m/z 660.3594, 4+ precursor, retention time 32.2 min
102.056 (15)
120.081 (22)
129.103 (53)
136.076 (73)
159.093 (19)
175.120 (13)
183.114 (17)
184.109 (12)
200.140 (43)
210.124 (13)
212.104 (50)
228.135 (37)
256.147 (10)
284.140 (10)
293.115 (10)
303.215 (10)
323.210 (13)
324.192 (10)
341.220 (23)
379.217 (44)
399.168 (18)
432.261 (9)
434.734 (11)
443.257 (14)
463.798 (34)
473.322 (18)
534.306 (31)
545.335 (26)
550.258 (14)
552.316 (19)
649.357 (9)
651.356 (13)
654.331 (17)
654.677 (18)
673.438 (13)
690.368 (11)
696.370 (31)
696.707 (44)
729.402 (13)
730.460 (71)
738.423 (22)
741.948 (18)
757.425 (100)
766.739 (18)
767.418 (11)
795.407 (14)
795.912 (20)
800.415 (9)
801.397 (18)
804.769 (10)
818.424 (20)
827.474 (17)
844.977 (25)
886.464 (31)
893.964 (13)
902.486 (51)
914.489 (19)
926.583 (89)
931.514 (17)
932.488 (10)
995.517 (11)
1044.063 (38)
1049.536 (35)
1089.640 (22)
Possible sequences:
1. QVLPNPWDNVEEKYPVGSIVRAK: 99%
Mods: none; Chemical formula: C120H188N32O35; Theoretical neutral mass: 2637.3915 Da; Precursor mass error: +6.4 ppm; Explained intensity: 65%; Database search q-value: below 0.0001; Precursor neutral mass: 2637.408 Da
Ion assignments:
mz,ion
473.322,y4
673.438,y6 +SI
730.460,y7 +G
926.583,y9 +PV
463.798,y9^2
1089.640,y10 +Y
545.335,y10^2
738.423,y13^2 +EEK
844.977,y15^2 +NV
902.486,y16^2 +D
995.517,y17^2 +W
1044.063,y18^2 +P
696.370,y18^3
766.739,y20^3 +PN
228.135,b2 +QV
341.220,b3 +L
552.316,b5 +PN
129.103,y1-H2O
729.402,y13-H2O^2
893.964,y16-NH3^2
210.124,b2-H2O
323.210,b3-H2O
324.192,b3-NH3
534.306,b5-H2O
818.424,b7-NH3
200.140,a2
184.109,int. PN-CO
212.104,int. PN
256.147,int. PW-CO
284.140,int. PW
399.168,int. PWD
550.258,int. EEKY
102.056,imm. E
136.076,imm. Y
159.093,imm. W
696.707,y18^3 13C

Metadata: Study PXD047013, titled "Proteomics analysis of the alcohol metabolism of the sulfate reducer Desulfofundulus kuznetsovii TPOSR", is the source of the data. organism=Desulfofundulus sp. TPOSR. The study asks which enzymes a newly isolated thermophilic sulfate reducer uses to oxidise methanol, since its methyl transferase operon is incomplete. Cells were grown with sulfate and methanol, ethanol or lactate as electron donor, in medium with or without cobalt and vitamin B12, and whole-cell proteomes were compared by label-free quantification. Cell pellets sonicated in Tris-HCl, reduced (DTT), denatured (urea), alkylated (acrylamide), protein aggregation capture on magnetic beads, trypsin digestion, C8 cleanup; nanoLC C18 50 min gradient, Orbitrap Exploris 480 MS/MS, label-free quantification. Sample details: strain: TPOSR (DSM 110707); genome: GCF_011393055.1; material: cells; treatment: lactate (20 mM) as electron donor; time: mid-exponential phase. Enzyme: trypsin. Mass spectrometer: Orbitrap Exploris 480. Fragmentation method: HCD.